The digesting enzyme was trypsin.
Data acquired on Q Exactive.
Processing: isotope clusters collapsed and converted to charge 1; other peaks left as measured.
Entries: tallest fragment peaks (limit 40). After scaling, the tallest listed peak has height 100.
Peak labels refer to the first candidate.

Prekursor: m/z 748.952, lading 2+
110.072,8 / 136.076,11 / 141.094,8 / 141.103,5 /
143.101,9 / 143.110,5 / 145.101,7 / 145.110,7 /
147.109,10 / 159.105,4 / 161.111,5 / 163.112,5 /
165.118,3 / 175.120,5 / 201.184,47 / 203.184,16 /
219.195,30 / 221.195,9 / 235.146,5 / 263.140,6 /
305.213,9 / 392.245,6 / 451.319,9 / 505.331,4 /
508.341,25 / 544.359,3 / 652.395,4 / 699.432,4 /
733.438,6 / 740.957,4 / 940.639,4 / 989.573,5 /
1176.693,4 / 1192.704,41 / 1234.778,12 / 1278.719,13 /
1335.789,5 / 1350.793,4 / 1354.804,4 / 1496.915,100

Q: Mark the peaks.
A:
- Imm-Y, 136.076
- a2, 235.146
- b2, 263.140
- whole tag, 305.213
- y1, 451.319
- y2, 508.341
- y4++, 544.359
- y3, 940.639
- b5, 989.573
- y5, 1234.778
- p, 1496.915

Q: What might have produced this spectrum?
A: VYFFK[iTRAQ8plex]GK[iTRAQ8plex] (0.99)

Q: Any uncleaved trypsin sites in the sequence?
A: The peptide has 1, after K5.

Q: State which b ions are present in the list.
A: b2 and b5.

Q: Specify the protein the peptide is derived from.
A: Matrix metalloproteinase-19 (MMP19, Q99542), residues 440 to 446; number of other genes with the same peptide: 1.